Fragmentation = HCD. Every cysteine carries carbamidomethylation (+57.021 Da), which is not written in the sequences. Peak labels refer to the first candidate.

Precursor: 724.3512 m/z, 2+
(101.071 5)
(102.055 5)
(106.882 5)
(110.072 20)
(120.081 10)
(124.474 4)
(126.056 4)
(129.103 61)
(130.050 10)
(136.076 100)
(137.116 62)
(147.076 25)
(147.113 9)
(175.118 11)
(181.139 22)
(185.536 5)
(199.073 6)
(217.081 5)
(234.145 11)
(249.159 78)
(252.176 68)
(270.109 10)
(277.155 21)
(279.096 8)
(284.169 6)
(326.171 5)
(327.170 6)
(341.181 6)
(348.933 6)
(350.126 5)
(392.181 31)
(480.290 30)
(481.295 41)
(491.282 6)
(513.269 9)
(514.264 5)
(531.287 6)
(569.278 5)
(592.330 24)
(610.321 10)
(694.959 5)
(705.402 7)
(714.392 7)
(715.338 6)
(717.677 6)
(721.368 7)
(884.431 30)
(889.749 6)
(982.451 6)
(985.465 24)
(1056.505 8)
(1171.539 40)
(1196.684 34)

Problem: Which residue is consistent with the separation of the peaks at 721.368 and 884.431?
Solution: The residue mass of tyrosine (Y) is 163.063, which matches the gap of 163.063.

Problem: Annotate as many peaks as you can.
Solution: 136.08 -> immonium Y; 249.16 -> a2; 129.10 -> y1-H2O; 1171.54 -> y10; 392.18 -> b3; 884.43 -> y7; 592.33 -> y5; 277.16 -> b2; 234.15 -> y2; 147.11 -> y1; 1056.51 -> y9; 279.10 -> YD internal; 721.37 -> y6; 491.28 -> y4; 715.34 -> parent-H2O++; 102.06 -> immonium E; 217.08 -> ES internal

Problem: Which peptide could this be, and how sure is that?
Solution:
1) LYDATYETKESK (prob. 0.99)

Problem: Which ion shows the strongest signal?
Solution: m/z 136.076 is labelled immonium Y, which refers to the immonium ion of tyrosine.

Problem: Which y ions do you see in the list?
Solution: y1, y2, y4, y5, y6, y7, y9 and y10.

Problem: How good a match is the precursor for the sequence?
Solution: The expected m/z is 724.3512, making the error 0.0 ppm.

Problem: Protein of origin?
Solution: Cofilin-1 (CFL1, P23528), residues 84 to 95; number of other genes with the same peptide: 1.